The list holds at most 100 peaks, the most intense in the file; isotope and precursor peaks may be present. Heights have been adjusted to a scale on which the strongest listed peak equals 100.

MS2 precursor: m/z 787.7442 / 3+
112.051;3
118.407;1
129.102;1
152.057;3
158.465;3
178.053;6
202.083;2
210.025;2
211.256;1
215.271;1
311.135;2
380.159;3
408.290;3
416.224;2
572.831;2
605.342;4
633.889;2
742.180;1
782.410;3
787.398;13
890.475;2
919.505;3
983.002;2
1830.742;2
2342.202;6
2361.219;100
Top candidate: (pyro)-QAQSLAGKGYETPKSNLPSVFR
Confidence: 0.60
Other candidates: something unlisted (prob. 0.40)
Interpreted peaks:
m/z 605.342: y5
m/z 919.505: y8
m/z 572.831: y10²⁺
m/z 890.475: y16²⁺
m/z 311.135: b3
m/z 380.159: b4-H2O
m/z 2361.219: precursor

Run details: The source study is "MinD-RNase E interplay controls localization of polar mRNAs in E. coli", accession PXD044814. Taxon: Escherichia coli. The sample: strain: chi1488 (minicell-producing); material: minicells (cell poles); extract: anti-GFP pull-down of MS2-GFP-bound RNA, on-bead tryptic digest. Proteins were digested with trypsin. Note that the instrument was Q Exactive Plus. Fragments with a clear isotope pattern were recalculated as singly charged ions.